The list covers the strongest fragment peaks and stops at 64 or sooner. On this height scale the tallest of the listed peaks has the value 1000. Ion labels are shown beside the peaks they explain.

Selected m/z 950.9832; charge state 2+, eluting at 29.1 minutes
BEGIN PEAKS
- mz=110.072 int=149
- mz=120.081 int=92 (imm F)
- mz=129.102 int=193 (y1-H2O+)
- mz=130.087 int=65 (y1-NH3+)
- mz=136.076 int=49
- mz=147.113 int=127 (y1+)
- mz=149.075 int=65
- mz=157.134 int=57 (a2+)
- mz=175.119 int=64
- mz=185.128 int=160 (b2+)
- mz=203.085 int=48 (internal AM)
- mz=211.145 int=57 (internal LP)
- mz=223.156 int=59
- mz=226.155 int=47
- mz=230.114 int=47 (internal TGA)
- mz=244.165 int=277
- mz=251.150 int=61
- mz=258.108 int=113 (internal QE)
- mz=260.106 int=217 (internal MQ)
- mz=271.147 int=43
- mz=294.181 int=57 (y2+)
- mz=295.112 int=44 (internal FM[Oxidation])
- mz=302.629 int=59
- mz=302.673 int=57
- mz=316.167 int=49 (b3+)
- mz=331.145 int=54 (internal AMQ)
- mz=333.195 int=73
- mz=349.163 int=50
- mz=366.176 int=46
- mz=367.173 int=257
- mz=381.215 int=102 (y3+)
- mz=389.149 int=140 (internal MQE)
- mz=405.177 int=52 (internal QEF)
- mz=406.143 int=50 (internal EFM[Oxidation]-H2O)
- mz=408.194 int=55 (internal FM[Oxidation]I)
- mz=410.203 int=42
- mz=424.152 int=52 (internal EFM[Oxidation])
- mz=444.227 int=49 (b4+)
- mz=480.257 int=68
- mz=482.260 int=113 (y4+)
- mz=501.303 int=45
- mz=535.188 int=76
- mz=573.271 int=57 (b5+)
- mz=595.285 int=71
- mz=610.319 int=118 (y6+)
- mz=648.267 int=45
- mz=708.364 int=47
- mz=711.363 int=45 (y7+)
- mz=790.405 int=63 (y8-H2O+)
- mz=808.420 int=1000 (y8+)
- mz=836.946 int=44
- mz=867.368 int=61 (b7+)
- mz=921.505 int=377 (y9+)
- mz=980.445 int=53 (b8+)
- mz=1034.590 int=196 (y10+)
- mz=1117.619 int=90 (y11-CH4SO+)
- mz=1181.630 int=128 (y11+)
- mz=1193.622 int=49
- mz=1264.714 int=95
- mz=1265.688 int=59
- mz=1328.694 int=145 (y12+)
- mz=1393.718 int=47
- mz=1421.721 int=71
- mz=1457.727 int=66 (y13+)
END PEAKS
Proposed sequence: LAMQEFM[Oxidation]ILPTGATSFK [confident, 99%]
PTMs: oxidation on M7; Elemental formula: C86H137N19O25S2; Error: +2.3 ppm; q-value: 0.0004; Measured neutral mass: 1899.952 Da

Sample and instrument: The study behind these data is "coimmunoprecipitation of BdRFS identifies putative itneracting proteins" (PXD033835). organism=Brachypodium distachyon. Sample conditions: material: leaf; health: healthy; extract: co-immunoprecipitation eluate, in-gel trypsin digest. The digestion used trypsin. Instrument: Q Exactive HF (fragmentation by HCD).